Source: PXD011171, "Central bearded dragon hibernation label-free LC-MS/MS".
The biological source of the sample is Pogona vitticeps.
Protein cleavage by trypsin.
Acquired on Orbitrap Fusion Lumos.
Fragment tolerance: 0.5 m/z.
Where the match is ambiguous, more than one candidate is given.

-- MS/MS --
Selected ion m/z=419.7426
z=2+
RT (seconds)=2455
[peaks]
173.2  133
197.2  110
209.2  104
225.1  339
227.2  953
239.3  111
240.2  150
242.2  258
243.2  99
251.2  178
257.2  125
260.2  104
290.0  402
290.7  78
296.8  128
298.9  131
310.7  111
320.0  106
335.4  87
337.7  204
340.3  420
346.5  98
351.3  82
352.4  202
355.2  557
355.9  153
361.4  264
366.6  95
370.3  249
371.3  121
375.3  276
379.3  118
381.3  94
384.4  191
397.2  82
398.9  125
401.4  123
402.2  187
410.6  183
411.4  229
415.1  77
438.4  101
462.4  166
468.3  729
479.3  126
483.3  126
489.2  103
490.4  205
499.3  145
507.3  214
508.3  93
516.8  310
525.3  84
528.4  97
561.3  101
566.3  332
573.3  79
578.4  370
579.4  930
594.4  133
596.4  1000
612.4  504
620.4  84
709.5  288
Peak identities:
- y4, 402.2
- y5, 499.3
- y6, 612.4
- y7, 709.5
- y7++, 355.2
- b2, 227.2
- b3, 340.3
- b2-H2O, 209.2
Top candidate: EPLPGLGR
Estimated probability: 90%
Alternative assignments: none in contention
PTMs: none
Molecular formula: C37H63N11O11
Calculated monoisotopic mass: 837.4709 Da
Precursor error: -0.2 ppm
Explained intensity: 22%
Backbone bonds with an ion: 4 of 7
Protein: Leukocyte receptor cluster member 8 isoform X1 (LENG8, A0ABM5EI50)
Neutral mass: 837.471 Da
Order taken from the database: G5-R8